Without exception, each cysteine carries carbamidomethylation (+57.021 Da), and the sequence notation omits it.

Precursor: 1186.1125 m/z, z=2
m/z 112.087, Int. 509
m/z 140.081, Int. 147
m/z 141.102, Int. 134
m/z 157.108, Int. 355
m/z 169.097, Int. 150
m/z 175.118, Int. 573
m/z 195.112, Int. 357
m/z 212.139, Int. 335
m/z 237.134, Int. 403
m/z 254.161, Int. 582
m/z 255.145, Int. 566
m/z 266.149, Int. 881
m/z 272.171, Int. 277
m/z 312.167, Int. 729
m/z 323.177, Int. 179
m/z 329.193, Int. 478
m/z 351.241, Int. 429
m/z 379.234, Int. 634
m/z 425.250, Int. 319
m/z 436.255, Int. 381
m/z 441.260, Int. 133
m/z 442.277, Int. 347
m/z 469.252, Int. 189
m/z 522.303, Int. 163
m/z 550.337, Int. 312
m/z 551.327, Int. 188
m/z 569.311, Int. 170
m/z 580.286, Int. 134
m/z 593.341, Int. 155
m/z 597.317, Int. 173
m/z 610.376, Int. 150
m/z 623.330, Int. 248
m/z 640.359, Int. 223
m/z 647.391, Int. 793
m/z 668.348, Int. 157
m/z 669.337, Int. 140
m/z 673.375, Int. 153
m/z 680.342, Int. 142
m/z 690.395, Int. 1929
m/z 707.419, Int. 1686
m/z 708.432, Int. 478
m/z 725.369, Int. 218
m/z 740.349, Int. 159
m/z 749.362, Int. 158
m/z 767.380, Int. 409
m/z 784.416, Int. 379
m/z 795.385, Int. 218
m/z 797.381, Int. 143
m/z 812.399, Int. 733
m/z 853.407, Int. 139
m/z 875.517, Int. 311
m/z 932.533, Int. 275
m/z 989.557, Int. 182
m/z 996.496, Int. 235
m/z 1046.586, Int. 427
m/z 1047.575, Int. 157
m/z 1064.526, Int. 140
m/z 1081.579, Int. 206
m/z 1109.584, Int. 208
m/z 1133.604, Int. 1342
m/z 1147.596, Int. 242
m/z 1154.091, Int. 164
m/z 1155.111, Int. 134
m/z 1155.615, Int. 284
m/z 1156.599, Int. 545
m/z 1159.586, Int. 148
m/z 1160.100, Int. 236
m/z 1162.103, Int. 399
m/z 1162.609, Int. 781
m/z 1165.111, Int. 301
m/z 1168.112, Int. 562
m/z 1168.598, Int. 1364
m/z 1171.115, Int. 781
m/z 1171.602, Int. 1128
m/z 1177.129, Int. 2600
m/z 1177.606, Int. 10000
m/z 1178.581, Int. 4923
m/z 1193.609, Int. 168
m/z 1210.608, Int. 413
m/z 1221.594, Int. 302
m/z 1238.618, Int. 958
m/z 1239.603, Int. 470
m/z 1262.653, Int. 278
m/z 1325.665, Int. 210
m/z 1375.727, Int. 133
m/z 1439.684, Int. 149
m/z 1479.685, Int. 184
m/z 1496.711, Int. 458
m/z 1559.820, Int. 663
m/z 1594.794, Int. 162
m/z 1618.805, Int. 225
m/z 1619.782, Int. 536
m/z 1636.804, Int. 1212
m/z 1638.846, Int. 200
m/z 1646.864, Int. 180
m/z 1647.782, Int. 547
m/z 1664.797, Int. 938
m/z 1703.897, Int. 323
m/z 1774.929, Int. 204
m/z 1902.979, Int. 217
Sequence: RPSQGAAGSPSLESGGGPAPPALGPR (confidence 99%)
Modified residues: none; Molecular formula: C100H163N33O34; Monoisotopic mass: 2370.2040 Da; Precursor error: +2.7 ppm; Intensity explained: 61%; Measured neutral mass: 2370.210 Da
Ion assignments:
- y1, 175.12
- y2, 272.17
- y3, 329.19
- y4, 442.28
- y6, 610.38
- y7, 707.42
- y9, 875.52
- y10, 932.53
- y11, 989.56
- y12, 1046.59
- y13, 1133.60
- y14, 1262.65
- y15, 1375.73
- y17, 1559.82
- y18, 1646.86
- y19, 1703.90
- y20, 1774.93
- y22, 1902.98
- b2, 254.16
- b4, 469.25
- b6, 597.32
- b7, 668.35
- b8, 725.37
- b9, 812.40
- b11, 996.50
- b12, 1109.58
- b13, 1238.62
- b14, 1325.67
- b16, 1439.68
- b17, 1496.71
- b18++, 797.38
- b19, 1664.80
- y1-H2O, 157.11
- y2-NH3, 255.15
- y3-NH3, 312.17
- y4-NH3, 425.25
- y6-NH3, 593.34
- y7-NH3, 690.40
- b2-NH3, 237.13
- b3-H2O, 323.18
- b6-NH3, 580.29
- b9-NH3, 795.39
- b13-NH3, 1221.59
- b17-NH3, 1479.69
- b17-NH3++, 740.35
- b19-NH3, 1647.78
- a4, 441.26
- a12, 1081.58
- a19, 1636.80
- precursor-NH3++, 1177.61
- internal PA-CO, 141.10
- internal PA, 169.10
- internal PP, 195.11
- internal PAP, 266.15
- internal PPAL, 379.23
- internal PPALG, 436.26
- imm. R-NH3, 112.09

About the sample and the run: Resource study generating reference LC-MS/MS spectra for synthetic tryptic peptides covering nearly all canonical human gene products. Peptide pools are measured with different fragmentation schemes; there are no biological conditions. Experimental condition: run type: standard. Fragmentation type: HCD. The peptides are synthetic standards.